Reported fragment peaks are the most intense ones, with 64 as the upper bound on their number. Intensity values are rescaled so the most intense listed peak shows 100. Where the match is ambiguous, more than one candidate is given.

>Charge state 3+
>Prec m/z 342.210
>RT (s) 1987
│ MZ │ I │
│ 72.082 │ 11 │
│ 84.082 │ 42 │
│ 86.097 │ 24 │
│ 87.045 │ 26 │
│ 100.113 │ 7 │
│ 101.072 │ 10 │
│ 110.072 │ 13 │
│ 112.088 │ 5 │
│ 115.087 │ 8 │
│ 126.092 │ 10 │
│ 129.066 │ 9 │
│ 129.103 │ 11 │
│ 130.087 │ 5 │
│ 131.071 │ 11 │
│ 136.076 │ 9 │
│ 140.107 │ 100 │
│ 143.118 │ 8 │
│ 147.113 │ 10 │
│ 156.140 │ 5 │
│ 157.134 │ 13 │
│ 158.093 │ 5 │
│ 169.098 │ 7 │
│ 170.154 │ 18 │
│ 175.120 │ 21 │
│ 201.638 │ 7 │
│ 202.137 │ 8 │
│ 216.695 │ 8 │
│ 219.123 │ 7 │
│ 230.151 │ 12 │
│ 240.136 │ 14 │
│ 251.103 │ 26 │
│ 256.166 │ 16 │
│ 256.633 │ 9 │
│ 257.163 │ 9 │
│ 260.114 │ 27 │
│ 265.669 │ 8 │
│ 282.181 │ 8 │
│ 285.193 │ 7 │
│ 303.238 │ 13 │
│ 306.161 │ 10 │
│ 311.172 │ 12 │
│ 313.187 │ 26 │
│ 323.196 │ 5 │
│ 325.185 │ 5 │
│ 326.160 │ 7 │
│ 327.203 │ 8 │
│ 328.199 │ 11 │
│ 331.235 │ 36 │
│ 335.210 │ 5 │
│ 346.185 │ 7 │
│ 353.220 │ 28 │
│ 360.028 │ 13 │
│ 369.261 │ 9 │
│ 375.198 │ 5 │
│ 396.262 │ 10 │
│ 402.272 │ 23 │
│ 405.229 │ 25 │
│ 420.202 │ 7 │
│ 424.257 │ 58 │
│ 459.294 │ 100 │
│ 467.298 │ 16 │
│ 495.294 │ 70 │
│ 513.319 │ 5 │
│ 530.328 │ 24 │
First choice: K(+56.03)PAAAAGAK(+56.03)K
Estimated confidence: 75%
Lower-ranked matches: (+56.03)-KPAAAAGAK(+56.03)K (confidence 15%)
Positional isomers that this scan does not fully resolve.
Organism: Homo sapiens | Observed mass: 1023.608 Da
Labelled peaks (best match): imm(K-NH3) at 84.08, y1-H2O at 129.10, y1-NH3 at 130.09, y1 at 147.11, a1 at 157.13, y3^2+ at 201.64, y4^2+ at 230.15, int PAA at 240.14, y5^2+ at 265.67, b2 at 282.18, int PAAA at 311.17, int GAK(+56.03) at 313.19, y2 at 331.24, b3-H2O at 335.21, b3 at 353.22, a4 at 396.26, y3 at 402.27, b4 at 424.26, y4 at 459.29, a5 at 467.30, b5 at 495.29, y5 at 530.33

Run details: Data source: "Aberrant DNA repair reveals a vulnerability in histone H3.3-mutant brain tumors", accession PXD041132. Organism: Homo sapiens. Recorded for this sample: strain: U2OS; material: cells (histone gel bands from total extract). enzyme=trypsin. Measured on Q Exactive HF (HCD).